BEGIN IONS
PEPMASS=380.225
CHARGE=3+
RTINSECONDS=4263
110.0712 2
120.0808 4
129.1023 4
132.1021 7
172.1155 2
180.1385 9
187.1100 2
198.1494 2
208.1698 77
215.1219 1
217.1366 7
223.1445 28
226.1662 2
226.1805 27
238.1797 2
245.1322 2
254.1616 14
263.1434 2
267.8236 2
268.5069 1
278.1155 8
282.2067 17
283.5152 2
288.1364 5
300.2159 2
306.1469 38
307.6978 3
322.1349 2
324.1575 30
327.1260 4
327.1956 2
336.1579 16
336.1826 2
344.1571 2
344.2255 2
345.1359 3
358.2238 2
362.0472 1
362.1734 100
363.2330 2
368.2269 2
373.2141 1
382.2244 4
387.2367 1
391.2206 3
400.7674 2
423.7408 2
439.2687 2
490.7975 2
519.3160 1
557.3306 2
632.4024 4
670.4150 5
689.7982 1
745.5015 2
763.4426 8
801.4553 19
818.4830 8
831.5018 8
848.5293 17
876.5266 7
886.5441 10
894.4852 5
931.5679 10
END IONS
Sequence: RPHKLMIML (good, 90%)
Mods: none
Monoisotopic mass: 1137.6515 Da
Bonds covered: 7 of 8
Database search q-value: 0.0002
Protein: Beta-1,4 N-acetylgalactosaminyltransferase 2 (B4GALNT2, Q8NHY0)
Protein positions: 332-340
Precursor neutral mass: 1137.653 Da
Order taken from the database: R1-P2
Ions assigned: immonium H 110.0712 | y1 132.1021 | b3-H2O^2 187.1100 | a2 226.1662 | y2-H2O 245.1322 | b2 254.1616 | y2 263.1434 | b5-H2O^2 307.6978 | b3-H2O 373.2141 | b6^2 382.2244 | b3 391.2206 | b4 519.3160 | b5 632.4024 | b6 763.4426 | a7 848.5293 | b7 876.5266

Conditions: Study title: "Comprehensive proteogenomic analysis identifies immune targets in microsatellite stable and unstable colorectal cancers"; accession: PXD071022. Taxonomy: Homo sapiens. Digestion protocol: none (no protease). Source instrument: Orbitrap Ascend.